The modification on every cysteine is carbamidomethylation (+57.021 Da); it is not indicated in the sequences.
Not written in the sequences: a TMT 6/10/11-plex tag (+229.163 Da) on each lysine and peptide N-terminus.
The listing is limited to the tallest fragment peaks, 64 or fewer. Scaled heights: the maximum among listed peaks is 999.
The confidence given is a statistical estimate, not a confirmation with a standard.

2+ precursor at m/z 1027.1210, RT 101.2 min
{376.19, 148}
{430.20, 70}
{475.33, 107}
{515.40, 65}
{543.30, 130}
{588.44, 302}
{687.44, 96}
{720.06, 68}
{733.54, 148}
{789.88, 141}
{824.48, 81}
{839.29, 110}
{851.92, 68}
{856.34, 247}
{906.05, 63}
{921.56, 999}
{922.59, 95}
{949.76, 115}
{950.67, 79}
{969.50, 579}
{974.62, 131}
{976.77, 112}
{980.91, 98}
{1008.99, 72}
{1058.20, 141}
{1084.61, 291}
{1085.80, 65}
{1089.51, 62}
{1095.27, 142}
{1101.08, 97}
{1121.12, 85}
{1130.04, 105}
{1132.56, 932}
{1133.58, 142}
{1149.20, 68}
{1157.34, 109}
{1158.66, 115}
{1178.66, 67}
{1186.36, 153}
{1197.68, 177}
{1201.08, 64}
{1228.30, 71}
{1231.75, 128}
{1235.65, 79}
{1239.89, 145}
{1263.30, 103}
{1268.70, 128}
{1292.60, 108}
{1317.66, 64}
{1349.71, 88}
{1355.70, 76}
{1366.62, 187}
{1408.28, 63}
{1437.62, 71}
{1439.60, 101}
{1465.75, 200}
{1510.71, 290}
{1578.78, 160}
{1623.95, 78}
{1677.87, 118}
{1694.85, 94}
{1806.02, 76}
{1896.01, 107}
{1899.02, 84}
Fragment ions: 376.19 [y(1) +K]; 475.33 [y(2) +V]; 588.44 [y(3) +L]; 687.44 [y(4) +V]; 824.48 [y(5) +H]; 921.56 [y(6) +P]; 1084.61 [y(7) +Y]; 1197.68 [y(8) +L]; 1268.70 [y(9) +A]; 1510.71 [y(12) +GGQ]; 1623.95 [y(13) +L]; 1694.85 [y(14) +A]; 430.20 [b(2) +EA]; 543.30 [b(3) +L]; 856.34 [b(7)]; 969.50 [b(8) +L]; 1132.56 [b(9) +Y]; 1366.62 [b(11) +PH]; 1465.75 [b(12) +V]; 733.54 [b(12)(2+)]; 1578.78 [b(13) +L]; 789.88 [b(13)(2+)]; 1677.87 [b(14) +V]; 1349.71 [b(11)-17]; 515.40 [a(3)]; 839.29 [b(7)-17 or b(14)(2+)]; 922.59 [y(6) M+1]; 1085.80 [y(7) M+1]; 1133.58 [b(9) M+1]
Call: EALGGQALYPHVLVK
Confidence: probable, 90%
Elemental formula: C90[13C]8H159N21[15N]2O24
Monoisotopic mass: 2052.2137 Da
Error: +6.7 ppm
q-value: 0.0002
Protein: Heterogeneous nuclear ribonucleoprotein U-like protein 1 (HNRNPUL1, Q9BUJ2)
Residues: 361-375
Measured neutral mass: 2052.227 Da

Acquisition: The biological material was derived from Homo sapiens. Digestion enzyme: trypsin. Spectra were recorded on Orbitrap Fusion using CID fragmentation. Fragment m/z values are accurate only to about 0.5.